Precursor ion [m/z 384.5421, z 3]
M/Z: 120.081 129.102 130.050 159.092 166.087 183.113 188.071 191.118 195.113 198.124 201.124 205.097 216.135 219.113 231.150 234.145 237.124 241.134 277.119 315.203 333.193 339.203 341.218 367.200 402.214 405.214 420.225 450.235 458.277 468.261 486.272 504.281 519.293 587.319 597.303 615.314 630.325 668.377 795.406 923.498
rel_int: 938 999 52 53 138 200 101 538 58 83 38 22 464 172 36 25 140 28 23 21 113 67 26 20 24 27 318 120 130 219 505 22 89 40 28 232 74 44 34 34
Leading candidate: EVKFEVSKW [99%]
Monoisotopic mass: 1150.6023 Da | Mass error: +1.9 ppm | Matched intensity: 51% | Backbone bonds with an ion: 7 of 8 | Protein match: 2'-5'-oligoadenylate synthase 3 (OAS3, Q9Y6K5) | Protein positions: 857-865 | Organism: Homo sapiens | Residues whose order the peaks leave open: E1-V2
Fragment assignments:
120.081 imm. F
486.272 b4-18
216.135 int(SK)
420.225 y3
615.314 b5-18
333.193 y2
519.293 y4
198.124 int(SK-18)
630.325 y5-18
339.203 b3-18
159.092 imm. W
201.124 a2
795.406 y6
923.498 y7
405.214 int(KFE)
402.214 y3-18
277.119 int(FE)
504.281 b4
205.097 y1
315.203 int(VSK)

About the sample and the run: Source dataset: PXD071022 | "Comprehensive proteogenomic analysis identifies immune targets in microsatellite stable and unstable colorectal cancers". Sample source (organism): Homo sapiens. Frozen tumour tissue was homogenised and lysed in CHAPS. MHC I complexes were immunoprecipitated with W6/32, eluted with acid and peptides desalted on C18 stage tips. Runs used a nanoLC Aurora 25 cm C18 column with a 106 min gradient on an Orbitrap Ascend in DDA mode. Sample details: material: primary tumor tissue (large intestine); clinical group: colorectal adenocarcinoma; extract: HLA class I peptides (W6/32 immunoprecipitation). Proteolytic digestion was not part of the sample preparation. The instrument was Orbitrap Ascend.